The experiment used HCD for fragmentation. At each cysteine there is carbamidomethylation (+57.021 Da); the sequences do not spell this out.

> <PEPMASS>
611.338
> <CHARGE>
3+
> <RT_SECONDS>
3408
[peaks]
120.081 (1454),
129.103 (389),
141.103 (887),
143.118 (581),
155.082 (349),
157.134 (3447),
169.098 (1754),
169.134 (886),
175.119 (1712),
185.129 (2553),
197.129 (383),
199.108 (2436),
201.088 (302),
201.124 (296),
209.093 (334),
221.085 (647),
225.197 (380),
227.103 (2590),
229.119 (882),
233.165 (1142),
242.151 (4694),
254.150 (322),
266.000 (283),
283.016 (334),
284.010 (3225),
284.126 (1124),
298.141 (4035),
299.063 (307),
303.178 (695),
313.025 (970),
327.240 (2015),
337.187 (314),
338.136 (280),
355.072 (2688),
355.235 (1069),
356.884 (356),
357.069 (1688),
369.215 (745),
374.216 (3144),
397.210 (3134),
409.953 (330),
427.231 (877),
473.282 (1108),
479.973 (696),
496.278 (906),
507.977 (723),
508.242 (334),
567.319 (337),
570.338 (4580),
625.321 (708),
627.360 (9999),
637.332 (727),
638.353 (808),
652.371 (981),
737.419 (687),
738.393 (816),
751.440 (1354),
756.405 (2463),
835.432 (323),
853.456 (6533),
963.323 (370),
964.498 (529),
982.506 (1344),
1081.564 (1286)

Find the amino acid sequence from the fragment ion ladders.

The neutral mass is 1830.992 Da for the 3+ precursor at m/z 611.338.

Reading the y ions from the C-terminus, with water plus a proton (19.018) as the start:
y1 175.119: +156.101 = R
y2 303.178: +128.059 = Q
y3 374.216: +71.038 = A
y4 473.282: +99.066 = V
y5 570.338: +97.056 = P
y6 627.360: +57.022 = G
y7 756.405: +129.045 = E
y8 853.456: +97.051 = P
y9 982.506: +129.050 = E
y10 1081.564: +99.058 = V
The last y ion falls 750.44 short of MH+, which corresponds to an unresolved gap

b ions: N-terminus first, starting mass one proton (1.007):
b2 185.129: +184.122 = a gap (could be A + L/I, in either order)
b3 242.151: +57.022 = G
b4 355.235: +113.084 = L/I
b? 652.371: +297.136 = an unresolved gap
b? 751.440: +99.069 = V

The steps fix <184.122>GL<297.136>VVEPEGPVAQR, where a mass stands for residues that they leave open. Mass does not tell L from I, so L stands for either.

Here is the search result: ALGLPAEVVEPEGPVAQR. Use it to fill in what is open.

- AL: calculated 184.121, observed 184.122
- PAE: calculated 297.132, observed 297.136
The peptide's calculated mass is 1830.984 Da.

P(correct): 99%
Peak assignments: 141.103: int(PA-CO), 155.082: int(GP), 157.134: a2+, 169.098: int(PA), 169.134: int(PV-CO), 175.119: y1+, 185.129: b2+, 197.129: int(PV), 199.108: int(EP-CO), 201.088: int(AE), 201.124: int(EV-CO), 209.093: int(EP-H2O), 227.103: int(EP), 229.119: int(EV), 242.151: b3+, 254.150: int(GPV), 284.126: int(PEG), 298.141: int(PAE), 303.178: y2+, 327.240: a4+, 355.235: b4+, 374.216: y3+, 397.210: int(PAEV), 427.231: y8++, 473.282: y4+, 496.278: int(PAEVV), 570.338: y5+, 625.321: int(PAEVVE), 627.360: y6+, 652.371: b7+, 738.393: y7-H2O+, 751.440: b8+, 756.405: y7+, 853.456: y8+, 982.506: y9+, 1081.564: y10+